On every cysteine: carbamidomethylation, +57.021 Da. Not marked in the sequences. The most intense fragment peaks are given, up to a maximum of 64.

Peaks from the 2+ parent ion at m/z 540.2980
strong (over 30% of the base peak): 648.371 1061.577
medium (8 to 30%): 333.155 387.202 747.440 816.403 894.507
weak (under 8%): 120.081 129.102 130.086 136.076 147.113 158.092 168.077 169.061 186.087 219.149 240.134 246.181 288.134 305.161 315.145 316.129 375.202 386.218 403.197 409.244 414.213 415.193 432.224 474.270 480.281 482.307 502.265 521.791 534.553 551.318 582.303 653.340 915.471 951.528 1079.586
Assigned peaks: 147.113 [y1 +K] | 246.181 [y2 +V] | 409.244 [y3 +Y] | 480.281 [y4 +A] | 551.318 [y5 +A] | 648.371 [y6 +P] | 747.440 [y7 +V] | 894.507 [y8 +F] | 951.528 [y9 +G] | 186.087 [b2 +QG] | 333.155 [b3 +F] | 432.224 [b4 +V] | 129.102 [y1-18] | 130.086 [y1-17] | 168.077 [b2-18] | 169.061 [b2-17] | 315.145 [b3-18] | 316.129 [b3-17] | 414.213 [b4-18] | 415.193 [b4-17] | 582.303 [b6-18] | 653.340 [b7-18] | 816.403 [b8-18] | 915.471 [b9-18] | 158.092 [a2] | 305.161 [a3] | 1079.586 [prec] | 240.134 [internal-PAA] | 403.197 [internal-PAAY] | 502.265 [internal-PAAYV] | 120.081 [imm. F] | 136.076 [imm. Y]
Candidates:
1. QGFVPAAYVK	99%
PTMs: none | Molecular formula: C52H78N12O13 | Calculated monoisotopic mass: 1078.5811 Da | Precursor mass error: +0.3 ppm | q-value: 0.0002 | Protein: Spectrin alpha chain, non-erythrocytic 1 (SPTAN1, Q13813) | Residues: 1013-1022 | Protein's organism: Homo sapiens | Precursor neutral mass: 1078.581 Da | Order not shown by the fragments: none

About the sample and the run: Sampled organism(s): Homo sapiens. The sample: strain: Jurkat T cells with Raji B cells; material: cell lysate; extract: Strep-Tactin affinity purification of PD-1 complexes. Proteolysis: trypsin. For these measurements the instrument was Orbitrap Fusion Lumos. Processing: isotope clusters collapsed and converted to charge 1; other peaks left as measured.